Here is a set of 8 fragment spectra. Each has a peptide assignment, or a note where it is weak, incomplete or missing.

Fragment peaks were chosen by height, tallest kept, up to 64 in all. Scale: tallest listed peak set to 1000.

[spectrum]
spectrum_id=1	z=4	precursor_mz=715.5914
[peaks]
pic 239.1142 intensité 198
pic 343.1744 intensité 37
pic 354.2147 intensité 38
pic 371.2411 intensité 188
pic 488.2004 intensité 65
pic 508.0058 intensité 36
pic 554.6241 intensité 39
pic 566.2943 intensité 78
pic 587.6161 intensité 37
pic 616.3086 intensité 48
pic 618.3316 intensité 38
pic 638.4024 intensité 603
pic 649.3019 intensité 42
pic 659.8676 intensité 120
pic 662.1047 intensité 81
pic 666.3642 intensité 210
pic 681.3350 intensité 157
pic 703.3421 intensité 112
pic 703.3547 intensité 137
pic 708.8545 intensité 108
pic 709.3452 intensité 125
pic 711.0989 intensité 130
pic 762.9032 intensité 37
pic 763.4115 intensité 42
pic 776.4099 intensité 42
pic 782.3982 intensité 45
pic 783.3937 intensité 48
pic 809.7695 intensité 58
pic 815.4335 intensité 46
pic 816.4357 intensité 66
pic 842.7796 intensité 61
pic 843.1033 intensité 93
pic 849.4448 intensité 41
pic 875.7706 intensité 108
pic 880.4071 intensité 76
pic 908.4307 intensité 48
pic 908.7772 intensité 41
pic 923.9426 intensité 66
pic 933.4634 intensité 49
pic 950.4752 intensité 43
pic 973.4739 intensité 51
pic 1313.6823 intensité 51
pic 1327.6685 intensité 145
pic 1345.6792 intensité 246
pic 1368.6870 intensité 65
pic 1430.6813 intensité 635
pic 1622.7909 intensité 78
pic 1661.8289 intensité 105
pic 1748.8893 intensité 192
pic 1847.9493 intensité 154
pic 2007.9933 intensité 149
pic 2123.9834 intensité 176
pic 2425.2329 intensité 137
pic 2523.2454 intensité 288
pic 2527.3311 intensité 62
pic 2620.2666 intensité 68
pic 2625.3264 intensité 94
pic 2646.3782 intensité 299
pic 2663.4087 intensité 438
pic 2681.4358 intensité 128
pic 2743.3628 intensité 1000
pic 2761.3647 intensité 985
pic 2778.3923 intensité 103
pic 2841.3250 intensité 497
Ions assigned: {"y(3)": 371.24, "y(6)": 638.40, "y(12) 2+": 708.85, "b(2)": 239.11, "b(5)": 566.29, "b(6)": 703.35, "b(7)": 816.44, "y(3)-NH3": 354.21, "y(12)-H3PO4 2+": 659.87, "y(14)-H3PO4": 1622.79, "y(16)-H3PO4 2+": 923.94, "y(17)-H3PO4 2+": 973.47, "y(22)-H3PO4": 2523.25, "b(6)-H2O 2+": 343.17, "b(12)-H3PO4": 1345.68, "b(18)-H3PO4": 2123.98}
Peptide: HTVVEHLVSHHS[Phospho]PQRTES[Phospho]PGIPVR, 0.55; else HTVVEHLVS[Phospho]HHSPQRTES[Phospho]PGIPVR, 0.20; else HTVVEHLVSHHS[Phospho]PQRT[Phospho]ESPGIPVR, 0.10
Protein match: Zinc finger protein 362 (ZNF362, Q5T0B9)
Taxon: Homo sapiens
Precursor neutral mass: 2858.336 Da

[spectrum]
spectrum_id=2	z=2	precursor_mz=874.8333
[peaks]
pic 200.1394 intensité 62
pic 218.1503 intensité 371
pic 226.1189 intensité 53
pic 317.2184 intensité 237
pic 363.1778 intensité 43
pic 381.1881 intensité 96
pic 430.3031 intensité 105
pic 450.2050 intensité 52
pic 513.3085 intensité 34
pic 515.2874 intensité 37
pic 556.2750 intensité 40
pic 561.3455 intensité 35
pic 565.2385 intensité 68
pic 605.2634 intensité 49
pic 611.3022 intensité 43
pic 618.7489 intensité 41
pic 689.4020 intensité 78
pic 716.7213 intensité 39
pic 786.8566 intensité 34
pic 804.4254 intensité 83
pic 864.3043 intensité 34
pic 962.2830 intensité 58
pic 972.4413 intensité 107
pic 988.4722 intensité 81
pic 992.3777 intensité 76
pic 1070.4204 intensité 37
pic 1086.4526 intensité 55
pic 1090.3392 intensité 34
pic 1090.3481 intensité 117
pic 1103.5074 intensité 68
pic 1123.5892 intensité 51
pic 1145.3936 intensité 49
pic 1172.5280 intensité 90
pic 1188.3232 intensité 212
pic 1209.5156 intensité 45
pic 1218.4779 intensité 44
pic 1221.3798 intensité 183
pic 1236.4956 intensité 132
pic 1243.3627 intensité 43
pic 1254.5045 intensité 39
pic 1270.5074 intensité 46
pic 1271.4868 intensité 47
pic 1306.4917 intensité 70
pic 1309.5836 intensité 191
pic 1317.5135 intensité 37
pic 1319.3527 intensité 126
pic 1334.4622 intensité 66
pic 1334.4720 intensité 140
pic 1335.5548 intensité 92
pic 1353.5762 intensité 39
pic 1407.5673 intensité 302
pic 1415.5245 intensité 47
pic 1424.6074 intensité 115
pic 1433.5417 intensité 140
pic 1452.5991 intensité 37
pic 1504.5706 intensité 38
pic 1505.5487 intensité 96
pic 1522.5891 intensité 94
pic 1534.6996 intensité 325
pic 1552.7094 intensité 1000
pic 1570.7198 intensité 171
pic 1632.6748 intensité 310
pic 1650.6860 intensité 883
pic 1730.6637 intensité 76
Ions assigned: {"y(2)": 218.15, "y(3)": 317.22, "y(4)": 430.30, "y(5)": 561.35, "y(6)": 689.40, "y(7)": 804.43, "y(9)": 1086.45, "y(12)": 1505.55, "b(3)": 381.19, "b(9)": 1188.32, "b(10)": 1319.35, "b(11) 2+": 716.72, "y(2)-H2O": 200.14, "y(9)-H3PO4": 988.47, "y(10)-H3PO4": 1103.51, "y(11)-H3PO4": 1270.51, "y(12)-H3PO4": 1407.57, "y(13)-H3PO4": 1522.59, "b(2)-H2O": 226.12, "b(3)-H2O": 363.18, "b(4)-H3PO4": 450.21, "b(5)-H3PO4": 565.24, "b(8)-H3PO4": 962.28, "b(9)-H3PO4": 1090.35, "b(10)-H3PO4": 1221.38, "b(11)-H3PO4": 1334.47, "b(12)-H3PO4": 1433.54, "b(13)-H3PO4": 1504.57}
Peptide: KDHS[Phospho]DS[Phospho]DDQMLVAK, 0.99
Share of listed intensity explained: 40%
Protein match: G patch domain-containing protein 2 (GPATCH2, Q9NW75)
Taxon: Homo sapiens
Precursor neutral mass: 1747.652 Da

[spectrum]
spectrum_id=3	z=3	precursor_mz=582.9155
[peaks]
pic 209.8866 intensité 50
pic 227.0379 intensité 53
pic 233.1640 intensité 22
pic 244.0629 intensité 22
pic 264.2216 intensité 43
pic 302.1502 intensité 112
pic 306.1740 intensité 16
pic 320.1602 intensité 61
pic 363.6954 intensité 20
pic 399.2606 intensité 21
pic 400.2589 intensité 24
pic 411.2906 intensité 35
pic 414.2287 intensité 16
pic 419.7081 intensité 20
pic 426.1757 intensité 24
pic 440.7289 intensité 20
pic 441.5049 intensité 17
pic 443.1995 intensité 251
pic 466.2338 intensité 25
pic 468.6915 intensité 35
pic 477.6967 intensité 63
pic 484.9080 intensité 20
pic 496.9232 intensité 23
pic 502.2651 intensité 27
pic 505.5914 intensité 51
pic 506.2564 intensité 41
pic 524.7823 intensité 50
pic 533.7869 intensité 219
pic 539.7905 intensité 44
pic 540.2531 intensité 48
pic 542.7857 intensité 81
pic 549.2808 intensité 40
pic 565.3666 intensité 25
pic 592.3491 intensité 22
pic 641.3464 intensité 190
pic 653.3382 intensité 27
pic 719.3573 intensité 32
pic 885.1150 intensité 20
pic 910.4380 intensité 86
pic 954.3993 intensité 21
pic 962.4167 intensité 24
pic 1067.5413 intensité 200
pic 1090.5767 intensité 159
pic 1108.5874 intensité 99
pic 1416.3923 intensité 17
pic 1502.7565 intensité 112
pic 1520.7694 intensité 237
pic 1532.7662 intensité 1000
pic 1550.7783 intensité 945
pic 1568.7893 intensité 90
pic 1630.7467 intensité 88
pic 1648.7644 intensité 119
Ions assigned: {"b(4)": 443.20, "b(5)": 540.25, "b(6)": 653.34, "y(6)-H3PO4": 641.35, "b(4)-NH3": 426.18, "b(9)-H3PO4": 910.44}
Peptide: RGNDPLTSS[Phospho]PGRS[Phospho]SR, 0.25; else RGNDPLTSS[Phospho]PGRSS[Phospho]R, 0.25; else RGNDPLT[Phospho]SSPGRS[Phospho]SR, 0.10; else RGNDPLT[Phospho]SSPGRSS[Phospho]R, 0.10
Precursor neutral mass: 1745.725 Da

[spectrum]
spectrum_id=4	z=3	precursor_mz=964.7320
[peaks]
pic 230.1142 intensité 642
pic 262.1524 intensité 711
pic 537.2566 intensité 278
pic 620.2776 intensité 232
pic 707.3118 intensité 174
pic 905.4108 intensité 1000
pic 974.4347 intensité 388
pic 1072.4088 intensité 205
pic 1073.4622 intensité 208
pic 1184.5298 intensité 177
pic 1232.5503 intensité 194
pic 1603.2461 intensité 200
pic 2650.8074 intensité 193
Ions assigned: {"y(2)": 262.15, "y(5)": 620.28, "y(6)": 707.31, "y(8)": 905.41, "y(9)": 1072.41, "b(2)": 230.11, "y(9)-H3PO4": 974.43, "y(10)-H3PO4 2+": 537.26}
Peptide: TQT[Phospho]PQLHFLDTDDEVS[Phospho]PTSWGDSR, 0.80; else TQTPQLHFLDT[Phospho]DDEVS[Phospho]PTSWGDSR, 0.10
Protein match: Telomerase-binding protein EST1A (SMG6, Q86US8)
Taxon: Homo sapiens
Precursor neutral mass: 2891.174 Da

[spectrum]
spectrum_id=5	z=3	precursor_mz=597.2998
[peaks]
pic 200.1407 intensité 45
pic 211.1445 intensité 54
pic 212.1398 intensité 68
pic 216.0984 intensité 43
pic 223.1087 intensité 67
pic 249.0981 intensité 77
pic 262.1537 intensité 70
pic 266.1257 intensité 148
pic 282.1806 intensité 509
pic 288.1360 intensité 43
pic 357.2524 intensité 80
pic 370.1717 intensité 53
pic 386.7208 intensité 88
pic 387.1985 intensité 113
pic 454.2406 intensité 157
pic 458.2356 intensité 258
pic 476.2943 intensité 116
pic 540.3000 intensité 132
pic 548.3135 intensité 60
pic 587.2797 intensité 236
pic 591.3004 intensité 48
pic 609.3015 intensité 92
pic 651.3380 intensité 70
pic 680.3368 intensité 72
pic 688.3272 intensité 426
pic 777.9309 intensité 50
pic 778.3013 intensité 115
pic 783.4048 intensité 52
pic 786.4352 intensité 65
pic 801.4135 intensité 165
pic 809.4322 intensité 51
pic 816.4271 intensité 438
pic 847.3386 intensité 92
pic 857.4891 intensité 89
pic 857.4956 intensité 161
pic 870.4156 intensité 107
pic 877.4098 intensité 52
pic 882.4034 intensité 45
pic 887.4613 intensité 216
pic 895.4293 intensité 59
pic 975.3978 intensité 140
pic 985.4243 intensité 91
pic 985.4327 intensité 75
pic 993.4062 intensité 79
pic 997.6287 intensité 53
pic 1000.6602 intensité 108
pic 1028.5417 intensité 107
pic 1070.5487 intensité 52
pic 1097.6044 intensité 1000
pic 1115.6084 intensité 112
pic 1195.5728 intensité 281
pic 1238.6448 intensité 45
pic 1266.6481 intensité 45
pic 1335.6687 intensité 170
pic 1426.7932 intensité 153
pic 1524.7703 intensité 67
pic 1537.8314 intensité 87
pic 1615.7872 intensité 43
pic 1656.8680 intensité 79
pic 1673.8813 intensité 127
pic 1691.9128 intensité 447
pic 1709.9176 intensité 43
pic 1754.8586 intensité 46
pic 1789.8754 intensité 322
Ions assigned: {"y(3)": 357.25, "y(7)": 882.40, "y(10) 2+": 591.30, "y(13)": 1524.77, "b(2)": 266.13, "b(5)": 609.30, "b(11)": 1266.65, "y(13)-H3PO4": 1426.79, "y(14)-H3PO4 2+": 777.93, "b(2)-NH3": 249.10, "b(12)-H3PO4": 1335.67, "a(11)": 1238.64}
Peptide: HQTLEVSLSRDS[Phospho]PLK, 0.80; else HQTLEVSLS[Phospho]RDSPLK, 0.05
Protein match: NFATC2-interacting protein (NFATC2IP, Q8NCF5)
Taxon: Homo sapiens
Precursor neutral mass: 1788.878 Da

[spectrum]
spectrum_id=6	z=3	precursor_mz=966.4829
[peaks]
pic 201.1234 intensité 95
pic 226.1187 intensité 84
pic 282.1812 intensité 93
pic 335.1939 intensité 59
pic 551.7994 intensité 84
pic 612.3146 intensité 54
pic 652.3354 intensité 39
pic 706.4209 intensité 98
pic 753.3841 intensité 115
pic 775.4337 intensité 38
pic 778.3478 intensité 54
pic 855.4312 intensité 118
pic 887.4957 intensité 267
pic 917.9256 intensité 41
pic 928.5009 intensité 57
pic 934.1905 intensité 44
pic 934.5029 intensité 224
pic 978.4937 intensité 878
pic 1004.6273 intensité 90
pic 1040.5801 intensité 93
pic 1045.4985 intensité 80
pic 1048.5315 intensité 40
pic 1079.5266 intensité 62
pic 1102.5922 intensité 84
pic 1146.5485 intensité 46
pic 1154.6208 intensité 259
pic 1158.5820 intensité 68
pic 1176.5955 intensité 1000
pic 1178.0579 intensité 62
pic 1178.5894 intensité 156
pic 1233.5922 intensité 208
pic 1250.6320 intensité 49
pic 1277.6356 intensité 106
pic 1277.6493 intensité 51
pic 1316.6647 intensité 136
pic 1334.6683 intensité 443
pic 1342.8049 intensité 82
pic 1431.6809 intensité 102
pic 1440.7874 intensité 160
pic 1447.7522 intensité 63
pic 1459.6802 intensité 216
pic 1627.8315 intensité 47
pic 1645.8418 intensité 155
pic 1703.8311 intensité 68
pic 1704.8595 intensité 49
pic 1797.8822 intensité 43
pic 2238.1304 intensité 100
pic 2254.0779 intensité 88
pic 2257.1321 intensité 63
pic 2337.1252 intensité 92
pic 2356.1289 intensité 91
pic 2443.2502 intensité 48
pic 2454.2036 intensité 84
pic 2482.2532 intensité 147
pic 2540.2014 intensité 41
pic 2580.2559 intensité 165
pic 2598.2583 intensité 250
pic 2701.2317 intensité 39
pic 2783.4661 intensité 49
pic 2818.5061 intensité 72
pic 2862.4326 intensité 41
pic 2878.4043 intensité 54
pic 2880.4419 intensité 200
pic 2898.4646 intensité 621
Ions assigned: {"y(3)": 335.19, "y(6)": 652.34, "y(7)": 753.38, "y(9)": 978.49, "y(10)": 1079.53, "y(11)": 1176.60, "y(12)": 1277.64, "y(13)": 1334.67, "y(14)": 1447.75, "y(16)": 1645.84, "y(21)": 2254.08, "y(22) 2+": 1178.06, "y(23)": 2454.20, "y(25)": 2598.26, "b(2)": 201.12, "b(9)": 887.50, "y(11)-H2O": 1158.58, "y(13)-H2O": 1316.66, "y(16)-H2O": 1627.83, "y(22)-H3PO4": 2257.13, "y(22)-H2O": 2337.13, "y(24)-H3PO4": 2443.25, "y(25)-H2O": 2580.26, "y(25)-H3PO4 2+": 1250.63, "b(3)-H2O": 282.18, "b(12)-H3PO4": 1154.62, "b(17)-H2O": 1703.83, "PQ internal": 226.12}
Peptide: LSVGSVTSRPST[Phospho]PTLGTPTPQTMSVSTK, 0.60; else LSVGSVTSRPS[Phospho]TPTLGTPTPQTMSVSTK, 0.35
Protein match: Transcription initiation factor TFIID subunit 9 (TAF9, Q16594)
Taxon: Homo sapiens
Precursor neutral mass: 2896.427 Da

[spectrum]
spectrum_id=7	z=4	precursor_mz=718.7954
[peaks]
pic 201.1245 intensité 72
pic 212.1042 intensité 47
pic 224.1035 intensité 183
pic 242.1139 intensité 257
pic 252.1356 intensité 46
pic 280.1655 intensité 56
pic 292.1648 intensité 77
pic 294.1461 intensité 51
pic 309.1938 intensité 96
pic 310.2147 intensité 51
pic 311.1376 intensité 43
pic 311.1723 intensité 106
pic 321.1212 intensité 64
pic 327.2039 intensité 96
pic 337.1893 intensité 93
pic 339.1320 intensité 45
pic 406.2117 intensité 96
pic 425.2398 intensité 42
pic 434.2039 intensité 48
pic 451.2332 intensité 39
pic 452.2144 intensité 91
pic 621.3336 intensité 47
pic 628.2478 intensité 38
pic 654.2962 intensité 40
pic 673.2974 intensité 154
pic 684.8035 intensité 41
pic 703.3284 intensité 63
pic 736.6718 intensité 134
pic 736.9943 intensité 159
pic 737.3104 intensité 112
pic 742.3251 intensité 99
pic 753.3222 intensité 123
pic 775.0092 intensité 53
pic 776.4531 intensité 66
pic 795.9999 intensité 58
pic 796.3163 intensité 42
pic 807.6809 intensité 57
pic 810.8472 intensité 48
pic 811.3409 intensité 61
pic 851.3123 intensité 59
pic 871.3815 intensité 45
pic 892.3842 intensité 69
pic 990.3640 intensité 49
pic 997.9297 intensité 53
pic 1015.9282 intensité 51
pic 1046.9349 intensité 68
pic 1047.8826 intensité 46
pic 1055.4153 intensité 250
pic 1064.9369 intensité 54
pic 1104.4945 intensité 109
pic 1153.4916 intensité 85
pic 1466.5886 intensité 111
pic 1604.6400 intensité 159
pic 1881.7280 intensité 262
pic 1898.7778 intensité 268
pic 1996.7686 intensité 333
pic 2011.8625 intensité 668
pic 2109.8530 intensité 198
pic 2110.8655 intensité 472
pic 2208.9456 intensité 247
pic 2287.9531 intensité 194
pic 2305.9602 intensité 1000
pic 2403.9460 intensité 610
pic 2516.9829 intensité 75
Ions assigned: {"y(5)": 673.30, "y(13) 2+": 851.31, "y(15) 2+": 990.36, "y(16) 2+": 1047.88, "y(19)": 2403.95, "b(3)": 242.11, "y(6)-H3PO4": 742.33, "y(7)-H3PO4": 871.38, "y(12)-H3PO4": 1466.59, "y(15)-H3PO4": 1881.73, "y(16)-H3PO4": 1996.77, "y(17)-H3PO4": 2109.85, "y(17)-H3PO4 2+": 1055.42, "y(18)-H3PO4": 2208.95, "y(19)-H3PO4": 2305.96, "y(19)-H3PO4 2+": 1153.49, "b(3)-H2O": 224.10, "b(4)-H2O": 337.19, "b(5)-H2O": 451.23, "b(5)-NH3": 452.21, "SL internal": 201.12, "NP internal": 212.10, "PVL internal": 310.21, "NPV internal": 311.17, "PVLD internal": 425.24, "y(17)-H3PO4 isotope": 2110.87}
Peptide: GPSLNPVLDYDHGSRS[Phospho]QES[Phospho]GYYDR, 0.40; else GPSLNPVLDYDHGS[Phospho]RSQES[Phospho]GYYDR, 0.35; else GPSLNPVLDYDHGS[Phospho]RS[Phospho]QESGYYDR, 0.10
Protein match: Matrin-3 (MATR3, P43243)
Taxon: Homo sapiens
Precursor neutral mass: 2871.152 Da

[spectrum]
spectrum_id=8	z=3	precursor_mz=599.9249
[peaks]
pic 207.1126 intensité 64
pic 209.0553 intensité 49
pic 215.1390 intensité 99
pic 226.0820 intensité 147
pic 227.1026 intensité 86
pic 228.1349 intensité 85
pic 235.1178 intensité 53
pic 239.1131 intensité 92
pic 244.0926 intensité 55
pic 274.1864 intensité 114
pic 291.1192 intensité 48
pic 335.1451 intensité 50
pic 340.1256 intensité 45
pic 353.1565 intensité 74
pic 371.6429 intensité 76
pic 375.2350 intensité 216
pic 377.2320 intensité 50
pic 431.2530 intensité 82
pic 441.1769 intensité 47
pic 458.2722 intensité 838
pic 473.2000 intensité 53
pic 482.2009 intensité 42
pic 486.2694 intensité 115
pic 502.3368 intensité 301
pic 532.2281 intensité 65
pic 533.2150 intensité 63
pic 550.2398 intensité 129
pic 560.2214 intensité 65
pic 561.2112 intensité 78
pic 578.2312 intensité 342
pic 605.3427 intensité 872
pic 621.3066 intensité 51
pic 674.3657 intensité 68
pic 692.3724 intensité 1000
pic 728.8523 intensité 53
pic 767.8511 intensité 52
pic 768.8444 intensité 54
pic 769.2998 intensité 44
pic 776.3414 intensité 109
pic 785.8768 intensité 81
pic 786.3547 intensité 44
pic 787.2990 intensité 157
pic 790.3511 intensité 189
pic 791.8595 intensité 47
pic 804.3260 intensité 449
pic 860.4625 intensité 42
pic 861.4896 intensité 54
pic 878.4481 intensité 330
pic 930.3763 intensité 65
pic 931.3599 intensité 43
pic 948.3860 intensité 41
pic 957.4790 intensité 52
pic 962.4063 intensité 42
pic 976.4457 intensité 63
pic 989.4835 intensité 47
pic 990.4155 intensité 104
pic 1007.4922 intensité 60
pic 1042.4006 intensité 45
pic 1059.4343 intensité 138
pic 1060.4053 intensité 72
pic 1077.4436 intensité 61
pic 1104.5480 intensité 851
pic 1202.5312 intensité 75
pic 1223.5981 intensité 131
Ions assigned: {"y(2)": 274.19, "y(3)": 375.24, "y(6)": 790.35, "y(7)": 976.45, "y(9)": 1202.53, "b(2)": 244.09, "y(4)-H3PO4": 458.27, "y(5)-H3PO4": 605.34, "y(6)-H3PO4": 692.37, "y(7)-H3PO4": 878.45, "y(8)-H3PO4": 1007.49, "y(9)-H3PO4": 1104.55, "y(10)-H3PO4 2+": 621.31, "y(12)-H3PO4 2+": 728.85, "y(12)-H2O 2+": 768.84, "y(13)-H3PO4 2+": 785.88, "b(2)-H2O": 226.08, "b(3)-H2O": 340.13, "b(4)-H2O": 441.18, "b(5)-H2O": 578.23, "b(7)-H2O": 804.33, "b(8)-H2O": 990.42, "b(9)-H2O": 1077.44, "PE internal": 227.10, "HP internal": 235.12, "TH internal": 239.11, "NTH-H2O internal": 335.15, "NTH internal": 353.16, "HPEW internal": 550.24}
Peptide: ENNTHPEWSFT[Phospho]TVR, 0.95
Share of listed intensity explained: 71%
Protein match: Serine/threonine-protein kinase 26 (STK26, Q9P289)
Taxon: Homo sapiens
Precursor neutral mass: 1796.753 Da

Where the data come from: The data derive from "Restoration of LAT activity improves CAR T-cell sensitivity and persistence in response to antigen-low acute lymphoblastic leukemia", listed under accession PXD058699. Sample source (organism): Homo sapiens. The proteins underwent trypsin digestion. The spectra were recorded on Q Exactive HF-X. The software merged each recognised isotope cluster into one peak at charge 1.